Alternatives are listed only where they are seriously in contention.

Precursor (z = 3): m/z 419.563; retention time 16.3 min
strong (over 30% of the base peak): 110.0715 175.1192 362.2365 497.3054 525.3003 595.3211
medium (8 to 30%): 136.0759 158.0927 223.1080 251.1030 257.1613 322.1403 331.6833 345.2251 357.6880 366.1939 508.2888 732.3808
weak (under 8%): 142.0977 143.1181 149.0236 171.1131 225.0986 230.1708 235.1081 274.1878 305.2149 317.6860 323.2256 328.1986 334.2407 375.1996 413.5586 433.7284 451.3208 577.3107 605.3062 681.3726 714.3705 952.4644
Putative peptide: [TMTpro]-GYHSYAVR
Reliability: 99%
Formula: C51[13C]7H86N14[15N]2O15
Intensity explained: 92%
Cleavages seen: 7 of 7
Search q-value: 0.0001
Protein's organism: Mus musculus
Order not fixed by the main ion series: none
Peak labels: [(110.0715, "Imm-H"), (595.3211, "y5"), (525.3003, "b2"), (362.2365, "b1"), (497.3054, "a2"), (175.1192, "y1"), (508.2888, "y4"), (136.0759, "Imm-Y"), (322.1403, "internal SYA"), (345.2251, "y3"), (732.3808, "y6"), (251.1030, "internal SY"), (257.1613, "y2-NH3"), (366.1939, "b4-H2O 2+"), (223.1080, "internal SY-CO"), (331.6833, "b3 2+"), (357.6880, "y6-H2O 2+"), (158.0927, "y1-NH3"), (375.1996, "b4 2+"), (328.1986, "y3-NH3"), (714.3705, "y6-H2O"), (305.2149, "intact tag"), (577.3107, "y5-H2O"), (143.1181, "internal AV-CO"), (171.1131, "internal AV"), (235.1081, "internal YA"), (274.1878, "y2"), (413.5586, "precursor-H2O 3+"), (225.0986, "internal HS"), (334.2407, "a1")]

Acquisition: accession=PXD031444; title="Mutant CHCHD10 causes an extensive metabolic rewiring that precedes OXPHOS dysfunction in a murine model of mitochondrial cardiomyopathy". The sample is from Mus musculus. Conditions of this sample: material: heart. The digest was prepared with trypsin. Instrument and fragmentation method: Orbitrap Fusion Lumos, HCD.